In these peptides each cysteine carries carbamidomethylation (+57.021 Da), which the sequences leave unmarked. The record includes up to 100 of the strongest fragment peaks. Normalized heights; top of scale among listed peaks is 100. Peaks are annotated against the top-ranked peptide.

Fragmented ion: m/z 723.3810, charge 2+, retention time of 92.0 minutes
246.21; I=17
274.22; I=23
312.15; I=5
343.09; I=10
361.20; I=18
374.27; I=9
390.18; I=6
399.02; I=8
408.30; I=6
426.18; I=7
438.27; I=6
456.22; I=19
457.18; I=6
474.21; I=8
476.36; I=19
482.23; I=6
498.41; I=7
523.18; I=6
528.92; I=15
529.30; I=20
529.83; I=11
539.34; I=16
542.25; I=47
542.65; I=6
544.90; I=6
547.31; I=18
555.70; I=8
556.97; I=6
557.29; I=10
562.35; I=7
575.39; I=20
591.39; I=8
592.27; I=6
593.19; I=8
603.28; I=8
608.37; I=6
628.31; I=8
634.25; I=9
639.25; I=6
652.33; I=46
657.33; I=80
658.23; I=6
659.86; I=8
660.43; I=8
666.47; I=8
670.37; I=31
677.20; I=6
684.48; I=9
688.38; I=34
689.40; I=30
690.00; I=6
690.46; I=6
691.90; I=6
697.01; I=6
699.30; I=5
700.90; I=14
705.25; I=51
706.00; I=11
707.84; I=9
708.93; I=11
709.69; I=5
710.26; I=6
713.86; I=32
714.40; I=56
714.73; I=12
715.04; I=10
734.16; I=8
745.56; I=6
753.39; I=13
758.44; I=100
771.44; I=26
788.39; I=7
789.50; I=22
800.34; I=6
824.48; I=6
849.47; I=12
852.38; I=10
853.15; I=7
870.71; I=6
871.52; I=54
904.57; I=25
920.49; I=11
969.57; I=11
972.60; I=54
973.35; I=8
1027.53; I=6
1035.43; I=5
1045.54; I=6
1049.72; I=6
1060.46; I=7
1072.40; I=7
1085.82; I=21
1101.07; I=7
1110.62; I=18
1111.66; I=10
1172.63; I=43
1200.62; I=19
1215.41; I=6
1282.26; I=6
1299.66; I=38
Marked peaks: 374.27 y3+ +QVK, 542.25 y5+ +PA, 657.33 y6+ +D, 758.44 y7+ +T, 871.52 y8+ +L, 972.60 y9+ +T, 1085.82 y10+ +L, 1172.63 y11+ +S, 274.22 b2+ +SW, 361.20 b3+ +S, 474.21 b4+ +L, 575.39 b5+ +T, 688.38 b6+ +L, 789.50 b7+ +T, 904.57 b8+ +D, 1072.40 b10+ +PA, 1200.62 b11+ +Q, 1299.66 b12+ +V, 343.09 b3-H2O+, 456.22 b4-H2O+, 557.29 b5-H2O+, 670.37 b6-H2O+, 771.44 b7-H2O+, 547.31 a5+, 246.21 y2+ or a2+, 714.40 p-H2O++, 457.18 b4-H2O+ 13C, 658.23 y6+ 13C
Peptide candidates: {"SWSLTLTDPAQVK": "99%"}
Molecular formula: C65H104N16O21; Calculated mass: 1444.7562 Da; Mass error: -6.0 ppm; Share of listed intensity explained: 53%; Backbone bonds with an ion: 10 of 12; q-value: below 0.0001; Source protein: oligopeptidase A (AB1Y20_021400, A0AB34JI59); Species: Prymnesium parvum

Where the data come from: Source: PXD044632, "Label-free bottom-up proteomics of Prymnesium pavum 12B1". Species of origin: Prymnesium parvum. Sample details: strain: 12B1; material: lyophilized cell pellet; extract: tryptic peptides (urea/SDS lysate). Digestion enzyme: trypsin. Acquired on Orbitrap Fusion with CID. Fragment masses are of low resolution, good to about 0.5 m/z.